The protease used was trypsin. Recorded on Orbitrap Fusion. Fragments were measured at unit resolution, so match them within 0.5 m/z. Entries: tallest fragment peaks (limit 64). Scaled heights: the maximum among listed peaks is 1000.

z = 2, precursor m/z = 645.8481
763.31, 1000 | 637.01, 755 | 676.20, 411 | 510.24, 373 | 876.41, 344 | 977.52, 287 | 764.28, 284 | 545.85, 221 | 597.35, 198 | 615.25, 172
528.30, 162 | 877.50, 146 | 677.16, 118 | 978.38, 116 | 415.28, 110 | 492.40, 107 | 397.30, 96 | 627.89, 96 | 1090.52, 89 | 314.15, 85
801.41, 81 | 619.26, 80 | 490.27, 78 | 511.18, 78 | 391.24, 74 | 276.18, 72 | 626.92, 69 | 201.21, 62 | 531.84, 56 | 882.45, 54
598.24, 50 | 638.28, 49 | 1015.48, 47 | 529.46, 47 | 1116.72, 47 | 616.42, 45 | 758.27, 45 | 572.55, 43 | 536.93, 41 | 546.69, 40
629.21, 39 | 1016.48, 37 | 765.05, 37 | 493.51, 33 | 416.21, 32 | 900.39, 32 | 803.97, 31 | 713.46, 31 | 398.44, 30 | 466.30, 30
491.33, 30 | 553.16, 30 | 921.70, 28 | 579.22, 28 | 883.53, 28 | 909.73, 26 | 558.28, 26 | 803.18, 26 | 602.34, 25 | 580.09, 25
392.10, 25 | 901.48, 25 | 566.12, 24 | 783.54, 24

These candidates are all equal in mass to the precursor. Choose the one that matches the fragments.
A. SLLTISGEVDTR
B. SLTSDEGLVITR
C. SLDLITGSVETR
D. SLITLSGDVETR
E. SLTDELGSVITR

(A)

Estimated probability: 0.99
Identified fragments: 763.31 [y7] | 637.01 [prec-18(2+)] | 676.20 [y6] | 510.24 [b5-18] | 876.41 [y8] | 977.52 [y9] | 764.28 [y7 isotope] | 545.85 [y10(2+)] | 597.35 [b6-18] | 615.25 [b6] | 528.30 [b5] | 877.50 [y8 isotope] | 677.16 [y6 isotope] | 978.38 [y9 isotope] | 415.28 [b4] | 397.30 [b4-18] | 1090.52 [y10] | 314.15 [b3] | 801.41 [b8] | 619.26 [y5] | 490.27 [y4] | 511.18 [b5-18 isotope] | 391.24 [y3] | 276.18 [y2] | 201.21 [b2] | 882.45 [b9-18] | 598.24 [b6-18 isotope] | 1015.48 [b10] | 529.46 [b5 isotope] | 616.42 [b6 isotope] | 1016.48 [b10 isotope] | 416.21 [b4 isotope] | 900.39 [b9] | 398.44 [b4-18 isotope] | 491.33 [y4 isotope] | 883.53 [b9-18 isotope] | 392.10 [y3 isotope]